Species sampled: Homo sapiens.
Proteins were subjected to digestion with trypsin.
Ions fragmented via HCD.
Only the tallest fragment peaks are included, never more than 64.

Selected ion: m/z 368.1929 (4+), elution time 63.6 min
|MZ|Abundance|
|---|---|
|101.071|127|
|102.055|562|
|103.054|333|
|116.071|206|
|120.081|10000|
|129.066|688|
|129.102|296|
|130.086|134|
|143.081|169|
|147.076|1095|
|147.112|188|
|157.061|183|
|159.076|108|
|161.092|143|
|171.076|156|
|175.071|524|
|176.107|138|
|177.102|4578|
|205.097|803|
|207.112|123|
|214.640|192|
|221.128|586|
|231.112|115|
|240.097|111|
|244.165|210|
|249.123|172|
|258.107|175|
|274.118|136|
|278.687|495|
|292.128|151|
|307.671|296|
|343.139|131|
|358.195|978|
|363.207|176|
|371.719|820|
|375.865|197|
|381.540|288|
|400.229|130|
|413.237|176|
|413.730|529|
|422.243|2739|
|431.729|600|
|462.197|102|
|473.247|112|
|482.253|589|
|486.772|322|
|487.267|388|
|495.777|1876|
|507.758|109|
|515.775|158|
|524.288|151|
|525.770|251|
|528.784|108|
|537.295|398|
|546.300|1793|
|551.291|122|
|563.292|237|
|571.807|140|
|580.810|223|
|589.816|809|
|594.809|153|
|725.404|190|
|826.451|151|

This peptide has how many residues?
The peptide is 13 residues long.

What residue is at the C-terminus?
Lysine, symbol K.

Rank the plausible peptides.
GFSSTFTGERRPK
Probability correct: 0.99
Alternative assignments: none close

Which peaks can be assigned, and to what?
102.055: Imm-E, 120.081: Imm-F, 129.102: y1-H2O, 130.086: y1-NH3, 147.076: int SS-CO, 147.112: y1, 157.061: int SS-H2O, 159.076: int TG, 175.071: int SS, 177.102: a2, 205.097: b2, 221.128: int TF-CO, 231.112: int TF-H2O, 244.165: y2, 249.123: int TF, 274.118: b3-H2O, 278.687: y4++, 292.128: b3, 363.207: y6-NH3++, 371.719: y6++, 413.237: y7-H2O++, 413.730: y7-NH3++, 422.243: y7++, 462.197: b5-H2O, 486.772: y8-H2O++, 487.267: y8-NH3++, 495.777: y8++, 537.295: y9-H2O++, 546.300: y9++, 580.810: y10-H2O++, 589.816: y10++, 725.404: y6-NH3, 826.451: y7-NH3

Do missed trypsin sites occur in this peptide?
Missed after R10; count 1.

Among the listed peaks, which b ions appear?
b2 and b3.